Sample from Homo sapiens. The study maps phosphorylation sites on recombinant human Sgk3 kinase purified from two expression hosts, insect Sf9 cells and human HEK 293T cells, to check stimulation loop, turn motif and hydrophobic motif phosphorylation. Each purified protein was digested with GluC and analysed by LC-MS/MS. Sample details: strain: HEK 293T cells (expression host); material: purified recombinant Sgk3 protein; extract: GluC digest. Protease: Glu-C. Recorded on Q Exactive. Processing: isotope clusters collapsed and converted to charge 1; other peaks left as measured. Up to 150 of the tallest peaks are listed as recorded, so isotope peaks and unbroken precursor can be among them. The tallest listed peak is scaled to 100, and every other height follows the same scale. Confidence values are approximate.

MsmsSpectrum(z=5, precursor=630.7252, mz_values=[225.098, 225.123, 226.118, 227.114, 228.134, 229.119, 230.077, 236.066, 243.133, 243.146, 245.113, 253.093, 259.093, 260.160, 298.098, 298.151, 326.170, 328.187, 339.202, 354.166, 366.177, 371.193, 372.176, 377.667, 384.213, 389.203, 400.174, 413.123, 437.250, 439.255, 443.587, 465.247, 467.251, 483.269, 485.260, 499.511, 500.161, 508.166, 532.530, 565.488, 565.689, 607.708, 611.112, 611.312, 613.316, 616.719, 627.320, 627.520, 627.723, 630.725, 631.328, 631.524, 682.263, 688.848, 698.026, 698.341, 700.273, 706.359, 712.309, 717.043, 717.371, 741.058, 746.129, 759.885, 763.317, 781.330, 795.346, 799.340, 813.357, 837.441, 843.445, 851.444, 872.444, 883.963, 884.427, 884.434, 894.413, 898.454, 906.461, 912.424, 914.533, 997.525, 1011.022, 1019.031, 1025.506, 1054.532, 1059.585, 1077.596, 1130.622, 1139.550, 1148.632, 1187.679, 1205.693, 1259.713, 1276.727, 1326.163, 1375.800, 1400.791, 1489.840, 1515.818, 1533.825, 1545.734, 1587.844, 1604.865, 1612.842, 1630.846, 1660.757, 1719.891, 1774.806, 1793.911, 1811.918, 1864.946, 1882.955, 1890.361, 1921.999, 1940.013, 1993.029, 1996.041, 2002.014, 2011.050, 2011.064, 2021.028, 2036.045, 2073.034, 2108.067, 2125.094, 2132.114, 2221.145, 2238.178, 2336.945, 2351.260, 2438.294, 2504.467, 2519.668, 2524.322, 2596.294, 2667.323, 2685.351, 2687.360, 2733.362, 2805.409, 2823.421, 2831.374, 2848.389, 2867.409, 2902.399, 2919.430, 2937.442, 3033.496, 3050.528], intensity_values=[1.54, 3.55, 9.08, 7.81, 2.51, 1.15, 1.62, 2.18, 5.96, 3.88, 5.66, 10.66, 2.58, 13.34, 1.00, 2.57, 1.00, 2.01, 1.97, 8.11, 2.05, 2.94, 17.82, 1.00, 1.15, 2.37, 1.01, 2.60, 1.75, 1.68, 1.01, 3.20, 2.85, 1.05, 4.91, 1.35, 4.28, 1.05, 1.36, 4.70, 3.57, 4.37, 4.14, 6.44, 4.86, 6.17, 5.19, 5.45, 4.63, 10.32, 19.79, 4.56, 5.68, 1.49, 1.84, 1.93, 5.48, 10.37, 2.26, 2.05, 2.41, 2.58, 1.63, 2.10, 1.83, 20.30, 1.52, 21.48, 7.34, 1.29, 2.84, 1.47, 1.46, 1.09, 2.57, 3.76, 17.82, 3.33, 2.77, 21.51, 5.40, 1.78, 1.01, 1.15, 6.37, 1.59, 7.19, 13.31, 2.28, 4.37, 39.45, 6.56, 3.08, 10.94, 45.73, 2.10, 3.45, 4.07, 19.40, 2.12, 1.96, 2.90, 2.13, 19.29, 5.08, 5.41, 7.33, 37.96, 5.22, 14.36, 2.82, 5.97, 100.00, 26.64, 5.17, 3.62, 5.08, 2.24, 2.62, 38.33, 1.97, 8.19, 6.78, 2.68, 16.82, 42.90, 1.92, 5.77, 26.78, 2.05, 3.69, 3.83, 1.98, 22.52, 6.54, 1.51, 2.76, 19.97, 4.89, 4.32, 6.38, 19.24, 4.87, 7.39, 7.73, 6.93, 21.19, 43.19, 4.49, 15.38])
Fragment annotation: 225.10 is int DH-CO; 227.11 is y2; 228.13 is int LN; 229.12 is int LD; 230.08 is int DN; 243.15 is int NK; 253.09 is int DH; 298.10 is int HC[Carbamidomethyl]; 298.15 is y3; 328.19 is b3; 366.18 is int LDH; 400.17 is b7 2+; 413.12 is int DHC[Carbamidomethyl]; 437.25 is a4; 465.25 is b4; 483.27 is y5; 508.17 is int YDDN; 627.32 is parent-NH3 5+; 627.52 is parent-NH3 5+ isotope; 627.72 is parent-NH3 5+ 2nd isotope; 630.73 is parent 5+; 712.31 is b6; 781.33 is b7-H2O; 799.34 is b7; 851.44 is y15-H2O 2+; 884.43 is a8; 894.41 is b8-H2O; 912.42 is b8; 914.53 is y8; 997.53 is y17-NH3 2+; 1025.51 is b9; 1054.53 is y18-NH3 2+; 1077.60 is y9; 1139.55 is b10; 1148.63 is y10; 1276.73 is y11; 1375.80 is y12; 1489.84 is y13; 1545.73 is b13; 1587.84 is y14-NH3; 1604.87 is y14; 1660.76 is b14; 1719.89 is y15; 1774.81 is b15; 1864.95 is y16-H2O; 1882.96 is y16; 1993.03 is y17-H2O; 2011.05 is y17; 2108.07 is y18-NH3; 2125.09 is y18; 2221.15 is y19-NH3; 2238.18 is y19; 2351.26 is y20; 2438.29 is y21; 2667.32 is b22; 2685.35 is y23; 2805.41 is y24-NH3; 2919.43 is y25-H2O; 2937.44 is y25; 3033.50 is y26-NH3; 3050.53 is y26
Possible sequences: {"VLDHC[Carbamidomethyl]SSILNKYDDNVKAYFKRGKAHA": "high, 99%"}
Modifications: carbamidomethylation on C5
Calculated monoisotopic mass: 3148.5876 Da
Precursor mass error: +0.6 ppm
Intensity explained: 63%
Bonds covered: 21 of 26
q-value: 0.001
Protein match: AH receptor-interacting protein (AIP, O00170)
Residues: 250-276
Protein's organism: Homo sapiens
Precursor neutral mass: 3148.590 Da
Specificity: one end was not made by the enzyme
Residues the ladder does not order: C5-S6, F20-R22, G23-K24, H26-A27